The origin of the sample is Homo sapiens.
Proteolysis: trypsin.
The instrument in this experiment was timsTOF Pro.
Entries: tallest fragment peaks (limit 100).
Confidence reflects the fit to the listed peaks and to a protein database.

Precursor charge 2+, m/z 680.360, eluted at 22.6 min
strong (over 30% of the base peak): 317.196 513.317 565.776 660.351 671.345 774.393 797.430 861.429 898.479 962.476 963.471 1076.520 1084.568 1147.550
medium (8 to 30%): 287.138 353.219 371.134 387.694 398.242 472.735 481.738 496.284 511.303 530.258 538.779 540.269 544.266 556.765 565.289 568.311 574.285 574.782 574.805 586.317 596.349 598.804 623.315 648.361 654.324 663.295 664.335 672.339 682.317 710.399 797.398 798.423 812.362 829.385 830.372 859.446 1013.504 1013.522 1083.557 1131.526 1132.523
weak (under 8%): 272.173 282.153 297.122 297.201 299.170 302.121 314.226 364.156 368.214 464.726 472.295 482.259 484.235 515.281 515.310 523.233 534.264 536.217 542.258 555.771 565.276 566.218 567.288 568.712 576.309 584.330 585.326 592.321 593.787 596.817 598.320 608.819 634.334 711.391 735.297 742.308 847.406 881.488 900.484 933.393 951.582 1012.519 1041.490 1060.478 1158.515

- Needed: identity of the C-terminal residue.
  R, that is, arginine.

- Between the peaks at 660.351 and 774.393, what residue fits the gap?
  Between the peaks lies a gap of 114.042, matching asparagine (N), for which the residue mass is 114.043.

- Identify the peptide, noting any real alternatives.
  LVANTSNM(+15.99)PVAAR [99%]

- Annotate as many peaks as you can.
  317.196 y3
513.317 y5
660.351 y6
774.393 y7
387.694 y7(2+)
861.429 y8
962.476 y9
481.738 y9(2+)
1076.520 y10
1147.550 y11
574.285 y11(2+)
398.242 b4
586.317 b6
847.406 b8
496.284 y5-NH3
596.349 y6-CH4SO
710.399 y7-CH4SO
797.430 y8-CH4SO
898.479 y9-CH4SO
472.735 y9-H2O(2+)
1012.519 y10-CH4SO
530.258 y10-NH3(2+)
1083.557 y11-CH4SO
565.276 y11-H2O(2+)
565.776 y11-NH3(2+)
482.259 b5-NH3
568.311 b6-H2O
829.385 b8-H2O
830.372 b8-NH3
648.361 prec-CH4SO(2+)
671.345 prec-H2O(2+)
287.138 internal-ANT
963.471 y9 iso1

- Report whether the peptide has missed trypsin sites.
  None present.

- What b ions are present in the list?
  b4, b6 and b8.

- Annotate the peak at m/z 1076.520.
  m/z 1076.520: y10, the last 10 residues (NTSNMPVAAR), charge 1+.